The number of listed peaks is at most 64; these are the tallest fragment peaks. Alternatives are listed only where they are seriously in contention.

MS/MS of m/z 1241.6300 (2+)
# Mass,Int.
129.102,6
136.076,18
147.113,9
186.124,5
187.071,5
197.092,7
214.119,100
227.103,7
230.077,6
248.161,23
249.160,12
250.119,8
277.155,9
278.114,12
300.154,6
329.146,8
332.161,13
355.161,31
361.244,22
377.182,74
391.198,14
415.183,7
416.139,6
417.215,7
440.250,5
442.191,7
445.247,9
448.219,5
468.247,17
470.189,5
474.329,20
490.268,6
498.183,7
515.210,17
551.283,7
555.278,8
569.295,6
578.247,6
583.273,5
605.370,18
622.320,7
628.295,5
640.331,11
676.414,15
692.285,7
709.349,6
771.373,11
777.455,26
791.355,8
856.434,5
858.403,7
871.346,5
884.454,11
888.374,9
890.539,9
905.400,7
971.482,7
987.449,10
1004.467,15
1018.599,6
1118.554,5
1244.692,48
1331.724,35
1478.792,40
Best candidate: VNYLGEDNVFSPEQITAMLLTK (firm)
Mods: none
Elemental formula: C111H176N26O36S
Theoretical neutral mass: 2481.2461 Da
Matched intensity: 82%
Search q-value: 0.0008
Residues whose order the peaks leave open: V1-N2, G5-D7, P12-E13, T16-A17
Ion assignments:
y1-H2O+	129.102
imm Y	136.076
y1+	147.113
a2+	186.124
int. GE	187.071
b2-NH3+	197.092
b2+	214.119
int. PE	227.103
int. DN	230.077
y2+	248.161
int. YL-CO	249.160
int. NY-CO	250.119
int. YL	277.155
int. NY	278.114
int. LGE	300.154
int. DNV	329.146
int. FSP	332.161
int. PEQ	355.161
y3+	361.244
b3+	377.182
int. NYL	391.198
int. LGED	415.183
int. GEDN	416.139
int. ITAM	417.215
int. SPEQ	442.191
int. NYLG	448.219
int. PEQI	468.247
y4+	474.329
b4+	490.268
int. PEQIT	569.295
y5+	605.370
int. PEQITA	640.331
y7+	777.455
b7+	791.355
b8-NH3+	888.374
y8+	890.539
b8+	905.400
b9-NH3+	987.449
b9+	1004.467
y9+	1018.599
y11+	1244.692
y12+	1331.724
y13+	1478.792

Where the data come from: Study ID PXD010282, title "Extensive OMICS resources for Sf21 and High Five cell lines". Species in the dataset: Spodoptera frugiperda and Trichoplusia ni. Recorded for this sample: strain: Sf21; material: cells; extract: tryptic peptides, high pH reversed-phase prefractionated; method: MaxQuant Andromeda peak list, HCD FTMS. Protein cleavage by trypsin. Processing: isotope clusters collapsed and converted to charge 1; other peaks left as measured.